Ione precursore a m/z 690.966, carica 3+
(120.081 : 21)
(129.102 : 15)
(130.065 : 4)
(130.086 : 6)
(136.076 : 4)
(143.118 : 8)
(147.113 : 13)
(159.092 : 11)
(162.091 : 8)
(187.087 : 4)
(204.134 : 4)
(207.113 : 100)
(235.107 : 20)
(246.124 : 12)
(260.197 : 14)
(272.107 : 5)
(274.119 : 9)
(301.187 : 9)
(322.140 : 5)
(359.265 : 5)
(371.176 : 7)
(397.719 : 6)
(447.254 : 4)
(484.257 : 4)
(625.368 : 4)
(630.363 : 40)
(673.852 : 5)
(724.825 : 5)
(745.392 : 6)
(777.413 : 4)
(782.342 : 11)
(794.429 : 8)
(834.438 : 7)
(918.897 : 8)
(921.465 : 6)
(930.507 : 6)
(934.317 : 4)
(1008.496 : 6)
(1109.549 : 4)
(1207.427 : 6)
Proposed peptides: not identified

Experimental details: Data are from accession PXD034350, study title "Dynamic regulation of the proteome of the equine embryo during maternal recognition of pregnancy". Sampled organism(s): Equus caballus. Conditions of this sample: material: embryo (conceptus). The digestion used trypsin. The fragmentation method was HCD, and the measurements were made on Q Exactive HF.